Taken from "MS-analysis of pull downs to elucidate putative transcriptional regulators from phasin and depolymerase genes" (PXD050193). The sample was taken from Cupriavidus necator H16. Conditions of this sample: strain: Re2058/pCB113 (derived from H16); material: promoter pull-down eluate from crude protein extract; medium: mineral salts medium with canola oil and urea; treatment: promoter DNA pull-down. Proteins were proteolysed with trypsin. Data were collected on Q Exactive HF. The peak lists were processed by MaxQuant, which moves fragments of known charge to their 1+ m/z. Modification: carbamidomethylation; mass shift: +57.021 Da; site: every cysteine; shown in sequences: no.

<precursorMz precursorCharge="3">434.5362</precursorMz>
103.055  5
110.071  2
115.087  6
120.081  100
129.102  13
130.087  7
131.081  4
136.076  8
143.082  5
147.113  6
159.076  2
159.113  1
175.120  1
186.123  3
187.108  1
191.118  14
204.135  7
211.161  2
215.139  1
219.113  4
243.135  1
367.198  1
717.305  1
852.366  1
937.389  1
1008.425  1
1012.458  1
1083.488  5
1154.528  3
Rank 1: FAAAERECYGK - 99%
PTMs: only the fixed ones; Monoisotopic mass: 1300.5870 Da; Precursor error: -0.2 ppm; Backbone bonds with an ion: 6 of 10; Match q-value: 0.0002; Source protein: Membrane protein involved in colicin uptake (H16_A1430, Q0KBQ6); Residues: 88-98; Species: Cupriavidus necator
Explained peaks:
| m/z | ion |
|---|---|
| 115.087 | int(AA-CO) |
| 120.081 | F immonium |
| 129.102 | y1-H2O |
| 130.087 | y1-NH3 |
| 136.076 | Y immonium |
| 143.082 | int(AA) |
| 147.113 | y1 |
| 186.123 | y2-H2O |
| 187.108 | y2-NH3 |
| 191.118 | a2 |
| 204.135 | y2 |
| 219.113 | b2 |
| 367.198 | y3 |
| 1012.458 | y8 |
| 1083.488 | y9 |
| 1154.528 | y10 |